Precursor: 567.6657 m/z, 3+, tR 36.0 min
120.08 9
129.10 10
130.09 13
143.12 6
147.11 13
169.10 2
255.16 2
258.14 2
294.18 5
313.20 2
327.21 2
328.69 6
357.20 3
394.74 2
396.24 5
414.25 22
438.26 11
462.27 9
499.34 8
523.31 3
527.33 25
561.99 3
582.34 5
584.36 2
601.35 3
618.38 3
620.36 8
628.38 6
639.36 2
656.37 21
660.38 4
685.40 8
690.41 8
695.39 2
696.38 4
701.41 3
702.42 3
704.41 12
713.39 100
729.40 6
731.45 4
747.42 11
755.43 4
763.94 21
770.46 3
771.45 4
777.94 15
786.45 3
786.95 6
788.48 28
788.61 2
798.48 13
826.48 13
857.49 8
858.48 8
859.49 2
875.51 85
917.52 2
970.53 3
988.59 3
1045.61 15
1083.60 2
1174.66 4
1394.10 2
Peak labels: 147.11 is y1 +K; 294.18 is y2 +F; 462.27 is y4 +PA; 618.38 is y5 +R; 731.45 is y6 +L; 788.48 is y7 +G; 394.74 is y7^2; 875.51 is y8 +S; 438.26 is y8^2; 988.59 is y9 +I; 1045.61 is y10 +G; 523.31 is y10^2; 1174.66 is y11 +E; 313.20 is b3 +RGV; 414.25 is b4 +T; 527.33 is b5 +L; 656.37 is b6 +E; 328.69 is b6^2; 713.39 is b7 +G; 357.20 is b7^2; 826.48 is b8 +I; 970.53 is b10 +SG; 620.36 is b12^2 +LR; 704.41 is b14^2 +PA; 777.94 is b15^2 +F; 129.10 is y1-H2O; 130.09 is y1-NH3; 601.35 is y5-NH3; 771.45 is y7-NH3; 857.49 is y8-H2O; 858.48 is y8-NH3; 763.94 is y15-H2O^2; 396.24 is b4-H2O; 255.16 is b5-H2O^2; 499.34 is a5; 628.38 is a6; 685.40 is a7; 798.48 is a8; 561.99 is precursor-NH3^3; 169.10 is PA internal; 258.14 is GVT internal; 327.21 is GLR internal; 120.08 is imm(F)
Match: RGVTLEGISGLRPAFK (prob. 99%)
Modifications: none | Calculated mass: 1699.9733 Da | Error: +1.1 ppm | Explained intensity: 87% | Bond coverage: 12 of 15 | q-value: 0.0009 | From protein: Acetyl-CoA acetyltransferase (HMP0721_1667, E6MHW2) | Position in protein: 227-242

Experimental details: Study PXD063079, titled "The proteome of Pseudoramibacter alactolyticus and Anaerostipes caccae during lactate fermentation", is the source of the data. Species in the dataset: Anaerostipes caccae and Pseudoramibacter alactolyticus. Proteomics of the chain-elongating bacteria Pseudoramibacter alactolyticus and Anaerostipes caccae grown on lactate with added acetate. For P. alactolyticus, the effect of leaving out acetate on the soluble proteome was also tested by comparing cultures grown on lactate with and without acetate. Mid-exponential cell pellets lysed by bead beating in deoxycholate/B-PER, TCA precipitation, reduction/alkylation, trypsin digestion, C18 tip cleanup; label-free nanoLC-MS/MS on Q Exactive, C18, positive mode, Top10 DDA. The sample: material: cells; time: mid-exponential phase. Protease used: trypsin. Recorded with HCD fragmentation (instrument: Q Exactive).